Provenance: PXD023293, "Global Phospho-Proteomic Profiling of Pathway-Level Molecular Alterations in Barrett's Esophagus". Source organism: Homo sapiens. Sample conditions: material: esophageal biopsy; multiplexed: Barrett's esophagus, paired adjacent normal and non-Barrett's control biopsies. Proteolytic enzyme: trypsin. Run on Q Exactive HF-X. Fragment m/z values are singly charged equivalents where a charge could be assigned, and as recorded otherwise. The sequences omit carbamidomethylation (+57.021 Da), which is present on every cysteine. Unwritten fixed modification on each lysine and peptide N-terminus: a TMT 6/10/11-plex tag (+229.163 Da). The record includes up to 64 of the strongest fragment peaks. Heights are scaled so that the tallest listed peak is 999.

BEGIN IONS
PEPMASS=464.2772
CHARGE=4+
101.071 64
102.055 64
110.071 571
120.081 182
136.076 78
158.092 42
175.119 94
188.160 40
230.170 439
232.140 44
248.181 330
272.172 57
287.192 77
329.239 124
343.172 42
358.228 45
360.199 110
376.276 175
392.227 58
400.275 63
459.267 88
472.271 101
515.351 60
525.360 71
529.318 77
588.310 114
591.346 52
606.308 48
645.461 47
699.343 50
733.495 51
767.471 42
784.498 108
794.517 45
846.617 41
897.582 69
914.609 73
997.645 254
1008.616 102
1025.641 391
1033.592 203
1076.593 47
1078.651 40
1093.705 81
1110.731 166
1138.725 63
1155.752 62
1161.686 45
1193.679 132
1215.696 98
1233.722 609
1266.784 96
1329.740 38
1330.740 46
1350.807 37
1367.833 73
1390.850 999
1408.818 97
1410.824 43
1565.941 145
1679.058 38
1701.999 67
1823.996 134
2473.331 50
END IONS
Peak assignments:
| m/z | ion |
|---|---|
| 230.170 | intact tag |
| 1025.641 | b6 |
| 997.645 | a6 |
| 1110.731 | a7 |
| 588.310 | y5 |
| 360.199 | y3 |
| 784.498 | b4 |
| 1008.616 | b6-NH3 |
| 1266.784 | b8 |
| 175.119 | y1 |
| 459.267 | y4 |
| 897.582 | b5 |
| 101.071 | immonium Q |
| 102.055 | immonium E |
| 1138.725 | b7 |
| 699.343 | y6-NH3 |
| 232.140 | y2 |
| 343.172 | y3-NH3 |
| 158.092 | y1-NH3 |
| 767.471 | b4-NH3 |
Peptide call: RRLELQLQEVQGR
Confidence in the match: confident
Elemental formula: C76[13C]4H141N26[15N]O23
Calculated monoisotopic mass: 1853.0798 Da
Precursor error: -0.1 ppm
Backbone bonds with an ion: 9 of 12
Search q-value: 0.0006
Protein match: Myosin-14 (MYH14, Q7Z406)
Precursor neutral mass: 1853.080 Da
Order taken from the database: R1-E4